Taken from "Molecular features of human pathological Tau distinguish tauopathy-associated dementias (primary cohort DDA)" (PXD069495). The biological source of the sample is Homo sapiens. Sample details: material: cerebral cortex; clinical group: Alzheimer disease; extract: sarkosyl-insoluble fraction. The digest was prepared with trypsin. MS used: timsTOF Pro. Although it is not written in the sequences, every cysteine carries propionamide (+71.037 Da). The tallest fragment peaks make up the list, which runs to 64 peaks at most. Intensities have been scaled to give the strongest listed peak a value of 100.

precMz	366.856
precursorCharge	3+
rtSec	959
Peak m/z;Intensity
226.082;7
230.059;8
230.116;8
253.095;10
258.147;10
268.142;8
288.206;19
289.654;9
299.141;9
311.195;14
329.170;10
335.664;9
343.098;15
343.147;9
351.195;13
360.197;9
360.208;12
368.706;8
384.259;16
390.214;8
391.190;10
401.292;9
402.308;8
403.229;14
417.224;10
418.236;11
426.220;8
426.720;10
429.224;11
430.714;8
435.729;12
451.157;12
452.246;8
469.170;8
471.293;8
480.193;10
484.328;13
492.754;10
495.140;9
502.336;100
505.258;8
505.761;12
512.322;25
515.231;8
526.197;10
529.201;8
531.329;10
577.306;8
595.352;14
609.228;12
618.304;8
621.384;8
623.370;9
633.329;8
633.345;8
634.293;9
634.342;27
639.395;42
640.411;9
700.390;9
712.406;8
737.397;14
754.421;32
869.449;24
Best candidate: AGTDDHTLIR
Match confidence: 0.99
Intensity explained: 43%
Bond coverage: 6 of 9
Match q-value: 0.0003
From protein: Annexin A5 (ANXA5, P08758)
Protein positions: 262-271
Organism: Homo sapiens
Peptide ends: one end was not made by the enzyme
Order taken from the database: A1-T3, I9-R10
Explained peaks: 230.116 b3, 253.095 internal DH, 288.206 y2, 311.195 y5-18(2+), 368.706 y6-18(2+), 384.259 y3-17, 401.292 y3, 426.220 y7-18(2+), 426.720 y7-17(2+), 469.170 internal TDDH, 484.328 y4-18, 502.336 y4, 505.258 y9-18(2+), 621.384 y5-18, 639.395 y5, 737.397 y6-17, 754.421 y6, 869.449 y7